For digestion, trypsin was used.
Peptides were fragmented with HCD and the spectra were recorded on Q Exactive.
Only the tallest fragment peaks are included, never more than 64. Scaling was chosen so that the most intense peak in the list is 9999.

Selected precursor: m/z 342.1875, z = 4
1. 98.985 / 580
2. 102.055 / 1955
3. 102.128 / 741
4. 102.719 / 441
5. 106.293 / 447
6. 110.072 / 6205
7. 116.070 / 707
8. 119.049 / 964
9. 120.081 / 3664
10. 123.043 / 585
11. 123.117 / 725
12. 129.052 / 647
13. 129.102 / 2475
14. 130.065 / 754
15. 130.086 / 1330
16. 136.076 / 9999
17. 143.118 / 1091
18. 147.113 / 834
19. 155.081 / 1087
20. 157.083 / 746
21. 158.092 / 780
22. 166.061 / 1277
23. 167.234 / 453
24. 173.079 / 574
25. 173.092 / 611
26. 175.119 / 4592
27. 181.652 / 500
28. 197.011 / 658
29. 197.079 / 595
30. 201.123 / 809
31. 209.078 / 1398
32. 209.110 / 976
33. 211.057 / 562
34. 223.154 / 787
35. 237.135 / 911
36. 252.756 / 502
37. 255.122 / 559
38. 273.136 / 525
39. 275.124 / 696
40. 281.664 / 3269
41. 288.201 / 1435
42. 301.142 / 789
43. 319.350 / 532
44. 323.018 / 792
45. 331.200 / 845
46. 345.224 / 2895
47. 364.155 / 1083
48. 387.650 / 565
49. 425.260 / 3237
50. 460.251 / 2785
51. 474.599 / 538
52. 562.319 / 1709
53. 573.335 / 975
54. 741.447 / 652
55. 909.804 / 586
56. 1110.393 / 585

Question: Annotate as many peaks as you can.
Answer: y1 at 175.12, y2 at 288.20, y3 at 425.26, y4 at 562.32, y4++ at 281.66, y5++ at 331.20, b3 at 364.16, y1-NH3 at 158.09, a1 at 102.06, a2 at 173.09, internal-VH at 237.14, internal-HH at 275.12, immonium H at 110.07, immonium Y at 136.08

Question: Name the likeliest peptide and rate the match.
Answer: EAYVELVHHIR
ID confidence: 0.99

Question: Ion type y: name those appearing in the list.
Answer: y1, y2, y3, y4 and y5.

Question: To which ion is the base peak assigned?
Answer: mz=136.076; ion=immonium Y; description=the immonium ion of tyrosine

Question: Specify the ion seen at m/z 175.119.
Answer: m/z 175.119, ion y1, the last residue (R), charge 1+.